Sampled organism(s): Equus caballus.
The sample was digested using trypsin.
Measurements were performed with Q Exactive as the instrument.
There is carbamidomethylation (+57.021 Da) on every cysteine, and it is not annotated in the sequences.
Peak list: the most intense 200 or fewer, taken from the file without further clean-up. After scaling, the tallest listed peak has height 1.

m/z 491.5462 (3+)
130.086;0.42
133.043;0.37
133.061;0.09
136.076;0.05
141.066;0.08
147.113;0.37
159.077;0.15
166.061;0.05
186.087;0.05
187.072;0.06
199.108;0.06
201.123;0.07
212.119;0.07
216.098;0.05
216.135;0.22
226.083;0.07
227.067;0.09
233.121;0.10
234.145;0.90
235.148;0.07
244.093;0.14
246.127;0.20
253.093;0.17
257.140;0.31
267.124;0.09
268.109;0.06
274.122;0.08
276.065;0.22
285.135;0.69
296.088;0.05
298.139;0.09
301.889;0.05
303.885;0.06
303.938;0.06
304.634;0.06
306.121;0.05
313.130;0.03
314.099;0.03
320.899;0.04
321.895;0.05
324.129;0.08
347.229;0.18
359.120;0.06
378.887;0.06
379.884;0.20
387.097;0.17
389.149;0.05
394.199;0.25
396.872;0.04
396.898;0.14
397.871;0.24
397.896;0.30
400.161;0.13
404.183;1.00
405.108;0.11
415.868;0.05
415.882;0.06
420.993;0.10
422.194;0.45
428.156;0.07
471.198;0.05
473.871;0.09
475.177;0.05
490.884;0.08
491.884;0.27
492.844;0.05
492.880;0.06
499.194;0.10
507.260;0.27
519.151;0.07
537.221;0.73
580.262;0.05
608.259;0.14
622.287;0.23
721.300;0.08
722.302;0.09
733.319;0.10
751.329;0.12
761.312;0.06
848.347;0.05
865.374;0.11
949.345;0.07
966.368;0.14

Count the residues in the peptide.
12 residues in total.

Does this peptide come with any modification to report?
None.

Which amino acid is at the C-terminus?
Lysine, written K.

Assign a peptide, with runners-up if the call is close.
HFHDANEDCISK
Probability: 99%

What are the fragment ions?
b3-H2O 404.18
y2 234.15
b4 537.22
b2 285.14
b3 422.19
y1-NH3 130.09
immonium C(cam) 133.04
y1 147.11
a2 257.14
y4 507.26
a3 394.20
y5 622.29
internal-DC 276.07
y2-H2O 216.14
internal-CI-CO 246.13
y3 347.23
internal-EDC-H2O 387.10
internal-HD 253.09
internal-DA-CO 159.08
b5 608.26
b8 966.37
internal-NE 244.09
internal-FHD 400.16
y6 751.33
internal-EDC 405.11
y7 865.37
y6-H2O 733.32
b2-H2O 267.12
b6 722.30
internal-HDA 324.13
internal-CI 274.12
y2 M+1 235.15
internal-NE-H2O 226.08
internal-NEDC 519.15
b8-NH3 949.35
internal-IS 201.12
internal-DA 187.07
b5 2+ 304.63
internal-NED 359.12
b8-NH3 2+ 475.18
y7-NH3 848.35
internal-DCI 389.15
a5 580.26
internal-AN 186.09
internal-FHDA 471.20
internal-NE-CO 216.10

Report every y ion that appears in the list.
y1, y2, y3, y4, y5, y6 and y7.

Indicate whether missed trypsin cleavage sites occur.
Count: 0.

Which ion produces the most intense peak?
The peak at m/z 404.183 comes from b3-H2O, that is, the first 3 residues (HFH), charge 1+ after loss of water.